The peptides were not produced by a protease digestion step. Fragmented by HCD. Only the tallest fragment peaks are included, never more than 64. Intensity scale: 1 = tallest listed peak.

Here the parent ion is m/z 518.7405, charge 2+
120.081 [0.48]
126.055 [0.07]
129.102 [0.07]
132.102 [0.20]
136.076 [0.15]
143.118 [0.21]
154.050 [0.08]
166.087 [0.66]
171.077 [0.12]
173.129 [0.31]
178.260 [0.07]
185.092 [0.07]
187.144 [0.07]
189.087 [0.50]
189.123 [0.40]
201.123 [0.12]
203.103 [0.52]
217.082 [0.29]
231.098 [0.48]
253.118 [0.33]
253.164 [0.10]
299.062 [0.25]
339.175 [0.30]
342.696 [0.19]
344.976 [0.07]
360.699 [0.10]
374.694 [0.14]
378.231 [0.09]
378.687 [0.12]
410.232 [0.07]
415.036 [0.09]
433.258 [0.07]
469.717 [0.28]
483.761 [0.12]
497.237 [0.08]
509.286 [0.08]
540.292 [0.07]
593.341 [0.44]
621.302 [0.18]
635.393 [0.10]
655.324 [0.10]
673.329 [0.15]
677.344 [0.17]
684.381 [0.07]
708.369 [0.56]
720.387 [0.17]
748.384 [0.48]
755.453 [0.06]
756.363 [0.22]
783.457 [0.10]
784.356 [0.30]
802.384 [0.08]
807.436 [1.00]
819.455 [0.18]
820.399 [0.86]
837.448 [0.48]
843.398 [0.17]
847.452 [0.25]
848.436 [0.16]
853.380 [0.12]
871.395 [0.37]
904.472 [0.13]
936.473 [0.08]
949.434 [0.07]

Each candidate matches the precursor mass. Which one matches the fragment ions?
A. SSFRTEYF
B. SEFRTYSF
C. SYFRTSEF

B.

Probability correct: 99%
Interpreted peaks:
* 166.087 = y(1)
* 253.118 = y(2)
* 673.329 = y(5)
* 820.399 = y(6)
* 949.434 = y(7)
* 217.082 = b(2)
* 621.302 = b(5)
* 784.356 = b(6)
* 871.395 = b(7)
* 655.324 = y(5)-H2O
* 802.384 = y(6)-H2O
* 853.380 = b(7)-H2O
* 189.087 = a(2)
* 756.363 = a(6)
* 843.398 = a(7)
* 120.081 = immonium F
* 136.076 = immonium Y
Looks chimeric with: LRYPM[Oxidation]AVGL, 2+, precursor 518.29. Ions: y(1) 132.102, y(2) 189.123, b(3) 433.258, b(5) 677.344, b(6) 748.384, b(7) 847.452, b(8) 904.472